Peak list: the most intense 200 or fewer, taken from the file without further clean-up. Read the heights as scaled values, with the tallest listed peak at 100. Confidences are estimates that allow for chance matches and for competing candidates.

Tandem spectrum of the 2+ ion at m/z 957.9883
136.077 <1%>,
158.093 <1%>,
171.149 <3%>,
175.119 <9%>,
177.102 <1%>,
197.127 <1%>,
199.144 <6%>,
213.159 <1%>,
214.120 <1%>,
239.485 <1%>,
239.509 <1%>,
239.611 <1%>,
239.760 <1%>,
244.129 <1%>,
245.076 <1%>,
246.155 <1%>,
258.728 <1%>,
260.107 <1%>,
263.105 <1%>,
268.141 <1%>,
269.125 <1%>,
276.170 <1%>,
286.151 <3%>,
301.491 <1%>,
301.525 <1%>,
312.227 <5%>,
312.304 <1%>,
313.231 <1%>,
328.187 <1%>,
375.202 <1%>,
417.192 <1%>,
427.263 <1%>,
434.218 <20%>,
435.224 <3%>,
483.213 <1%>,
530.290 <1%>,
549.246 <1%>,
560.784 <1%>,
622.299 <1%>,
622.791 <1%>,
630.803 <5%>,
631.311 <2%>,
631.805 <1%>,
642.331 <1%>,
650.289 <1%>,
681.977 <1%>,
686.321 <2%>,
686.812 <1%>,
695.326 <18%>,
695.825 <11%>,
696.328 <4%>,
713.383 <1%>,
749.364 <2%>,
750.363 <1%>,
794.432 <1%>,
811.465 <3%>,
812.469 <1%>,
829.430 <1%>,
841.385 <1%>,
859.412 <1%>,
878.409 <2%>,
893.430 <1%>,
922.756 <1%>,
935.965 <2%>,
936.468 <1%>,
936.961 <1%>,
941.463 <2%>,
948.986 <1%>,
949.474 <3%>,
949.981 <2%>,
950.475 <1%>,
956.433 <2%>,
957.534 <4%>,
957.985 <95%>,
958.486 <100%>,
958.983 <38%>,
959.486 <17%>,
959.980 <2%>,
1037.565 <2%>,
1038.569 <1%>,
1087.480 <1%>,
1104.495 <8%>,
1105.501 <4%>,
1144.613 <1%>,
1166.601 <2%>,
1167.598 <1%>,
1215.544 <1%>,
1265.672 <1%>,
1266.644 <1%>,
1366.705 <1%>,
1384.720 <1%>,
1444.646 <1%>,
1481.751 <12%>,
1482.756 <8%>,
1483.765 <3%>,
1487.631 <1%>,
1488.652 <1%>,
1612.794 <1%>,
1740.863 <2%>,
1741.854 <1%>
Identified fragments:
| m/z | ion |
|---|---|
| 158.093 | y1-NH3 |
| 171.149 | a2 |
| 175.119 | y1 |
| 199.144 | b2 |
| 213.159 | internal-VL |
| 245.076 | internal-DE |
| 260.107 | internal-MQ |
| 286.151 | y2-NH3 |
| 312.227 | b3 |
| 313.231 | b3 isotope |
| 328.187 | internal-LVD |
| 417.192 | y3-NH3 |
| 434.218 | y3 |
| 435.224 | y3 isotope |
| 549.246 | y4 |
| 622.299 | y10-NH3 2+ |
| 630.803 | y10 2+ |
| 650.289 | y5 |
| 686.321 | y11-H2O 2+ |
| 686.812 | y11-NH3 2+ |
| 695.326 | y11 2+ |
| 695.825 | y11 2+ isotope |
| 696.328 | y11 2+ 2nd isotope |
| 749.364 | y6 |
| 750.363 | y6 isotope |
| 794.432 | b7-NH3 |
| 811.465 | b7 |
| 812.469 | b7 isotope |
| 878.409 | y7 |
| 948.986 | prec-H2O 2+ |
| 949.474 | prec-NH3 2+ |
| 949.981 | prec-NH3 2+ isotope |
| 950.475 | prec-NH3 2+ 2nd isotope |
| 957.985 | prec 2+ |
| 958.486 | prec 2+ isotope |
| 958.983 | prec 2+ 2nd isotope |
| 959.486 | prec 2+ 3rd isotope |
| 1037.565 | b9 |
| 1038.569 | b9 isotope |
| 1087.480 | y9-NH3 |
| 1104.495 | y9 |
| 1105.501 | y9 isotope |
| 1166.601 | b10 |
| 1167.598 | b10 isotope |
| 1265.672 | b11 |
| 1366.705 | b12 |
| 1481.751 | b13 |
| 1482.756 | b13 isotope |
| 1483.765 | b13 2nd isotope |
| 1487.631 | y12-NH3 |
| 1612.794 | b14 |
| 1740.863 | b15 |
| 1741.854 | b15 isotope |
Peptide call: VVLVDERPEEVTDMQR (0.99)
Formula: C80H135N23O29S
Monoisotopic mass: 1913.9517 Da
Precursor mass error: +5.4 ppm
Backbone bonds with an ion: 12 of 15
Species: Streptomyces peucetius
Neutral mass: 1913.962 Da
Cleavage: one end was not made by the enzyme
Residues the ladder does not order: V4-D5, P8-E9

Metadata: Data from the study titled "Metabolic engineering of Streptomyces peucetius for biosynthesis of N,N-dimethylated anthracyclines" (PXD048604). The analysed material came from Streptomyces peucetius subsp. caesius. The protein sample was treated with trypsin for digestion. MS2 spectra: HCD, acquired on Q Exactive HF.